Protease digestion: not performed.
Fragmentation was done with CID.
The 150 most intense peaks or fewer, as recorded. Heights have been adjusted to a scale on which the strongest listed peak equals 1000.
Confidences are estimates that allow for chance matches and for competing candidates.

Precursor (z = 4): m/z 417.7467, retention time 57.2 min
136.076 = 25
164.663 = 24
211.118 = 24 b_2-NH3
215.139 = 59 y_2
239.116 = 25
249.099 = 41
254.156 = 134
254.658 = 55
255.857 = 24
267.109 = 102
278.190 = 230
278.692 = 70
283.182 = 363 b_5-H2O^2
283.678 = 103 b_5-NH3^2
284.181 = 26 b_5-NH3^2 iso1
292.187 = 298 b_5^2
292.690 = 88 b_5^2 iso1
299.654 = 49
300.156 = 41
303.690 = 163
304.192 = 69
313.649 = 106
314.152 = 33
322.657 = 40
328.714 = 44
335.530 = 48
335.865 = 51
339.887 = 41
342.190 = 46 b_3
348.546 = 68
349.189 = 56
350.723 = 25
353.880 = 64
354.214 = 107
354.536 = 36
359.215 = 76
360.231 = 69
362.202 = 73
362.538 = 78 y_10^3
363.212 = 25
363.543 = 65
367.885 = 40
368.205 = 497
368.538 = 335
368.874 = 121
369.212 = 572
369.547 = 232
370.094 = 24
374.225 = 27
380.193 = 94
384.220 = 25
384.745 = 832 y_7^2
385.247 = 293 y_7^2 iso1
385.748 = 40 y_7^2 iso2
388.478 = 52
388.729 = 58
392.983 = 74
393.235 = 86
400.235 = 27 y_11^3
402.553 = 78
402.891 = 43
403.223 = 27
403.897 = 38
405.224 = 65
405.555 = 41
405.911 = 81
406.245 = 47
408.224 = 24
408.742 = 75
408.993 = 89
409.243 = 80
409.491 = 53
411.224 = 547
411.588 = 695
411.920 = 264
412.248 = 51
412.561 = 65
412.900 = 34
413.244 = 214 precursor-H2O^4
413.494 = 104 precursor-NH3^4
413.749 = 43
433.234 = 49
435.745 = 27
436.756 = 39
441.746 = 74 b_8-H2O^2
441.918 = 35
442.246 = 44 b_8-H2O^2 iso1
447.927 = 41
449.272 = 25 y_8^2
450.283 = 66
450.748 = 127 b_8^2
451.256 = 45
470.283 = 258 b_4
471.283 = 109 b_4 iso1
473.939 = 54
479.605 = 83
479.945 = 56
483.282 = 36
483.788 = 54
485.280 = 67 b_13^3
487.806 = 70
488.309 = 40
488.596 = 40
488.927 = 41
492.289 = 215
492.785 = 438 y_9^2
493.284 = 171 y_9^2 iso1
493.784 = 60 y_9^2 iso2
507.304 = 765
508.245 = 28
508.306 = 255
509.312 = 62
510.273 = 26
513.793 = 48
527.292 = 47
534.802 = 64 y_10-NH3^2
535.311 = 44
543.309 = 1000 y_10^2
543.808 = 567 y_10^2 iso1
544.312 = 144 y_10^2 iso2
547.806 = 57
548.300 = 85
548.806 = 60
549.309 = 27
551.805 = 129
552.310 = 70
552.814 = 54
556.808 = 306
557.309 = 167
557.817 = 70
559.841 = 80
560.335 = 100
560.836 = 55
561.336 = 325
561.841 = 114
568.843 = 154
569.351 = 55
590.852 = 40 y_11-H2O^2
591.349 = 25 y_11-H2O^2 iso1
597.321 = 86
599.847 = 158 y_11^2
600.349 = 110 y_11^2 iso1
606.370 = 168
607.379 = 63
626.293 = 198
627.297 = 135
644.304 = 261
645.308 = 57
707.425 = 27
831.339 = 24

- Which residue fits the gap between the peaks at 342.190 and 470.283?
  Peak-to-peak difference 128.093; matches lysine (K), residue mass 128.095.

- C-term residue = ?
  V = valine.

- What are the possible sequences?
  ARNKLTSEARGRIPV
Match confidence: 0.99